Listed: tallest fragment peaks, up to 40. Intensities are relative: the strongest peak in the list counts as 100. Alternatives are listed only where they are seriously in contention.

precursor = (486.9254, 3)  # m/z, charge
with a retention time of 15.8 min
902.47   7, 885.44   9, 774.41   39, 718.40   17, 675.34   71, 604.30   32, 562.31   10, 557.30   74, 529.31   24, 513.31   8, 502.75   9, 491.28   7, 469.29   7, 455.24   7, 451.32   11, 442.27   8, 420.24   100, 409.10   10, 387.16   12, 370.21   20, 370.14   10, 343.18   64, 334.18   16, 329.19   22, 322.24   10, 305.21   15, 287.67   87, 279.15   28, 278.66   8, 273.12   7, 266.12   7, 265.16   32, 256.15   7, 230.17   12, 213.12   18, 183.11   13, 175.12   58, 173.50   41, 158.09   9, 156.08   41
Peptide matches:
1. [TMTpro]-DHQVASLNDR (very strong)
Modifications: a TMTpro tag on the N-terminus
Calculated mass: 1457.7547 Da
Error: -0.3 ppm
Matched intensity: 58%
Backbone bonds with an ion: 6 of 9
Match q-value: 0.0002
Source protein: RING-type E3 ubiquitin transferase (Mid2, A0A0G2JWJ3)
Species: Rattus norvegicus
Observed mass: 1457.754 Da
Residues the ladder does not order: S6-D9
Assignments:
m/z 158.09: y1-NH3
m/z 175.12: y1
m/z 266.12: HQ internal
m/z 273.12: y2-NH3
m/z 279.15: b2++
m/z 305.21: cleaved tag
m/z 334.18: b3-H2O++
m/z 343.18: b3++
m/z 387.16: y3-NH3
m/z 420.24: b1
m/z 529.31: a2
m/z 557.30: b2
m/z 604.30: y5
m/z 675.34: y6
m/z 774.41: y7
m/z 885.44: y8-NH3
m/z 902.47: y8

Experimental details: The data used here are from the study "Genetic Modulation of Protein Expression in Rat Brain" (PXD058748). Sample source (organism): Rattus norvegicus. Sample details: material: whole brain. Digestion enzyme: trypsin. The instrument was Orbitrap Fusion, and the fragmentation method was HCD.